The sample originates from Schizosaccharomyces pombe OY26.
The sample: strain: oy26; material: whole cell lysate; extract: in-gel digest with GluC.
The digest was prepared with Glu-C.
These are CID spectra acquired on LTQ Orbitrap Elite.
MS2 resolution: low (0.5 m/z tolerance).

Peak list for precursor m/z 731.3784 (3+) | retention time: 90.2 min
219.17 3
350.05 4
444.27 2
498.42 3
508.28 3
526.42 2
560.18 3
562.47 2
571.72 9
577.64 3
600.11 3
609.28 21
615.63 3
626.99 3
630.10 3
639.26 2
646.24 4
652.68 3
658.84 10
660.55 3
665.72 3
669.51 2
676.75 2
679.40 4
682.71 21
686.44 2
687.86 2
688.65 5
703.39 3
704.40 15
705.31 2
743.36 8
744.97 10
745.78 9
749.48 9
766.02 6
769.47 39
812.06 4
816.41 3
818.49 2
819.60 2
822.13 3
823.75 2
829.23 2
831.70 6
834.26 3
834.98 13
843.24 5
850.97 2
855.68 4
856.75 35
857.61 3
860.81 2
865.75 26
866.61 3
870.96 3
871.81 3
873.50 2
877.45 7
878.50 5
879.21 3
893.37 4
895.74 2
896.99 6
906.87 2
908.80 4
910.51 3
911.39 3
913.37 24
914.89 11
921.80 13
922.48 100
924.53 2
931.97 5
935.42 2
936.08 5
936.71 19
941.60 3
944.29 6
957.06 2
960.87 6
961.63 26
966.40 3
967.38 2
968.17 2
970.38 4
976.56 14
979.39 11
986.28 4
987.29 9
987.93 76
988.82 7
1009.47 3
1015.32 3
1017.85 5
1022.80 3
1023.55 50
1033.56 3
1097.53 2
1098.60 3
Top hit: SAFMAKLQKIQQNPGSIMAE
Confidence: very strong, 99%
Mods: none
Bonds covered: 9 of 19
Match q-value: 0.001
Protein match: Heat shock protein sti1 homolog (sti1, Q9USI5)
Protein positions: 159-178
Species: Schizosaccharomyces pombe
Precursor neutral mass: 2191.113 Da
Specificity: one end was not made by the enzyme
Stretches of unproven order: S1-A5, K6-L7, K9-Q12, P14-S16
Identified fragments:
  219.17 y2
  704.40 y7
  818.49 y8
  508.28 b5
  749.48 b7
  877.45 b8
  744.97 b13 2+
  865.75 b16 2+
  922.48 b17 2+
  987.93 b18 2+
  682.71 b19 3+
  856.75 b16-H2O 2+
  658.84 y12 2+ or b18 3+
  705.31 y7 M+1